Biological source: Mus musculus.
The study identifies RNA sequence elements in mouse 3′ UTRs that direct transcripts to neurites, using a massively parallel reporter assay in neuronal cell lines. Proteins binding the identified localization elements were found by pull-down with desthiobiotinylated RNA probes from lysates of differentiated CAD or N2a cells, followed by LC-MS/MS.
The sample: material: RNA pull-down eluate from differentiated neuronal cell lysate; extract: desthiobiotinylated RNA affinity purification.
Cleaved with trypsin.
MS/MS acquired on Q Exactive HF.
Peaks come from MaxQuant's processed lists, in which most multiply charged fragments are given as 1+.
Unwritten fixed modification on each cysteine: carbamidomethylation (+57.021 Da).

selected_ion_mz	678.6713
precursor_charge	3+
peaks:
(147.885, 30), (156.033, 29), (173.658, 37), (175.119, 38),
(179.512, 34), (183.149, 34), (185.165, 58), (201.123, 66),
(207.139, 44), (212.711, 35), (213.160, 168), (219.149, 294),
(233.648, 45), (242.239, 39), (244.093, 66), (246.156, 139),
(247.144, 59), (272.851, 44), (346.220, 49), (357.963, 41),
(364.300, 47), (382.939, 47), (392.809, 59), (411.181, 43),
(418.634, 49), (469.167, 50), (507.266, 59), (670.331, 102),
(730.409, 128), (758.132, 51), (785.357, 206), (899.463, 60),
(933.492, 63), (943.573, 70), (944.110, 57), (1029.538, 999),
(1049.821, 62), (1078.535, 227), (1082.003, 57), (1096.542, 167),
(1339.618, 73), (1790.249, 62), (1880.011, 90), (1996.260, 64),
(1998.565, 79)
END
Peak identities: y1 175.119, y4 507.266, y5 670.331, y6 785.357, y9 1096.542, y11 1339.618, b2 247.144, y9-H2O 1078.535, a2 219.149
Likeliest peptide: FVYTALNEPTIDYGFQR, probable
Calculated mass: 2032.9894 Da; Error: +1.3 ppm; Intensity explained: 28%; Backbone bonds with an ion: 7 of 16; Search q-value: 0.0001